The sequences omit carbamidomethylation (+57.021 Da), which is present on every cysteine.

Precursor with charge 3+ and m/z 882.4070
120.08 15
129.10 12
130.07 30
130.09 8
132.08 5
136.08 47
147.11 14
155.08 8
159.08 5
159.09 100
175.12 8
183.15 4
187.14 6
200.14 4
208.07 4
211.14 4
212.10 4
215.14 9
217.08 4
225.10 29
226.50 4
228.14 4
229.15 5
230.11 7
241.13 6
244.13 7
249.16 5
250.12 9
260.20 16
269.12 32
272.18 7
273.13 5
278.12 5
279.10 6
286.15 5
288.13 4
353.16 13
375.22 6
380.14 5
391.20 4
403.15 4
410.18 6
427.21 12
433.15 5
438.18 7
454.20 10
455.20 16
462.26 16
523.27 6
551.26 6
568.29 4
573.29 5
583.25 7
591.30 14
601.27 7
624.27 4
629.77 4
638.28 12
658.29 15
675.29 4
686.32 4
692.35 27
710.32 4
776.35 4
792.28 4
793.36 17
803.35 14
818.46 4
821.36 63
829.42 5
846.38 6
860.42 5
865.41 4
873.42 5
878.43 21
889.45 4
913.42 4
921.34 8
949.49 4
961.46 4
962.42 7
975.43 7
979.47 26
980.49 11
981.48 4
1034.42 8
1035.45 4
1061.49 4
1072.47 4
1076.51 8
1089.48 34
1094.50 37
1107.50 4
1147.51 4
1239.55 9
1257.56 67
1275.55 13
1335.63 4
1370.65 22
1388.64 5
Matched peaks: 147.11 -> y1 | 260.20 -> y2 | 375.22 -> y3 | 462.26 -> y4 | 591.30 -> y5 | 692.35 -> y6 | 878.43 -> y7 | 979.47 -> y8 | 1094.50 -> y9 | 1257.56 -> y10 | 1370.65 -> y11 | 225.10 -> b2 | 353.16 -> b3 | 454.20 -> b4 | 601.27 -> b5 | 658.29 -> b6 | 821.36 -> b7 | 975.43 -> b9 | 1089.48 -> b10 | 1275.55 -> b11 | 638.28 -> b11++ | 1388.64 -> b12 | 776.35 -> b13++ | 129.10 -> y1-H2O | 130.09 -> y1-NH3 | 573.29 -> y5-H2O | 860.42 -> y7-H2O | 961.46 -> y8-H2O | 1239.55 -> y10-H2O | 803.35 -> b7-H2O | 793.36 -> a7 | 1061.49 -> a10 | 155.08 -> internal-PG | 212.10 -> internal-QT-H2O | 217.08 -> internal-DT | 230.11 -> internal-QT | 269.12 -> internal-PGN | 279.10 -> internal-YD | 288.13 -> internal-TW | 380.14 -> internal-YDT | 455.20 -> internal-PGNW | 568.29 -> internal-PGNWL | 120.08 -> F immonium | 136.08 -> Y immonium | 159.09 -> W immonium
Best hit: SHQTFGYPGNWLYDTWTESDLK (confidence 99%)
Molecular formula: C122H165N29O38; Error: +4.6 ppm; Bonds covered: 19 of 21

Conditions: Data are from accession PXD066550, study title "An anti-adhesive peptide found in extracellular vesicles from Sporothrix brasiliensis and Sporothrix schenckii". The sample material stems from Sporothrix sp. Digest: trypsin. Instrument used: Orbitrap Exploris 480. Fragmentation used: HCD.